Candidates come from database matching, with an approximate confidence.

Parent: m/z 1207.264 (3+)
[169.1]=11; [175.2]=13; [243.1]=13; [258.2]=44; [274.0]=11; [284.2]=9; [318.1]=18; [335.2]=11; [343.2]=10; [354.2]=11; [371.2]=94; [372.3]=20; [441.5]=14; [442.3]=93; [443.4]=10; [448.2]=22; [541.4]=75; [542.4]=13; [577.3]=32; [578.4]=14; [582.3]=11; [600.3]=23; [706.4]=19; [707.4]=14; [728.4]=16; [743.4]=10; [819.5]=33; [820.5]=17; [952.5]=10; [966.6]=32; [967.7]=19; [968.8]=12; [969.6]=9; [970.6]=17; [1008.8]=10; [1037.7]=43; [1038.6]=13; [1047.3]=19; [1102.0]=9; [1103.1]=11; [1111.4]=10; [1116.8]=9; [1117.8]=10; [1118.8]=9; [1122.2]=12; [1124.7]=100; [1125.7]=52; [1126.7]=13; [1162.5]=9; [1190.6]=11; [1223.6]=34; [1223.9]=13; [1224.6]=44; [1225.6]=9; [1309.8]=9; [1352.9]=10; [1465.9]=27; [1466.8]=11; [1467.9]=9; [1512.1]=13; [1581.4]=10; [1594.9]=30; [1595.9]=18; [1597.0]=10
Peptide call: [+57.0215]-SLIDRSALDQYRAGTLSITEFADMLSGNASGFR
Estimated confidence: very weak, 30%
Other candidates: none of these [moderate, 70%]
Measured neutral mass: 3618.770 Da
Interpreted peaks:
[169.1]=11 "?"; [175.2]=13 "y1"; [243.1]=13 "?"; [258.2]=44 "b2"; [274.0]=11 "?"; [284.2]=9 "?"; [318.1]=18 "?"; [335.2]=11 "?"; [343.2]=10 "a3"; [354.2]=11 "?"; [371.2]=94 "b3"; [372.3]=20 "b3 13C"; [441.5]=14 "?"; [442.3]=93 "?"; [443.4]=10 "?"; [448.2]=22 "y4-H2O"; [541.4]=75 "?"; [542.4]=13 "?"; [577.3]=32 "?"; [578.4]=14 "?"; [582.3]=11 "?"; [600.3]=23 "?"; [706.4]=19 "?"; [707.4]=14 "?"; [728.4]=16 "?"; [743.4]=10 "?"; [819.5]=33 "?"; [820.5]=17 "?"; [952.5]=10 "?"; [966.6]=32 "?"; [967.7]=19 "?"; [968.8]=12 "?"; [969.6]=9 "?"; [970.6]=17 "?"; [1008.8]=10 "?"; [1037.7]=43 "y20++"; [1038.6]=13 "?"; [1047.3]=19 "?"; [1102.0]=9 "?"; [1103.1]=11 "?"; [1111.4]=10 "?"; [1116.8]=9 "?"; [1117.8]=10 "?"; [1118.8]=9 "?"; [1122.2]=12 "?"; [1124.7]=100 "b20++"; [1125.7]=52 "?"; [1126.7]=13 "?"; [1162.5]=9 "?"; [1190.6]=11 "?"; [1223.6]=34 "y23-H2O++"; [1223.9]=13 "?"; [1224.6]=44 "b22-H2O++"; [1225.6]=9 "?"; [1309.8]=9 "?"; [1352.9]=10 "?"; [1465.9]=27 "?"; [1466.8]=11 "?"; [1467.9]=9 "?"; [1512.1]=13 "?"; [1581.4]=10 "?"; [1594.9]=30 "?"; [1595.9]=18 "?"; [1597.0]=10 "?"

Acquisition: Digested with trypsin. The experiment used HCD for fragmentation. MS2 resolution: low (0.5 m/z tolerance).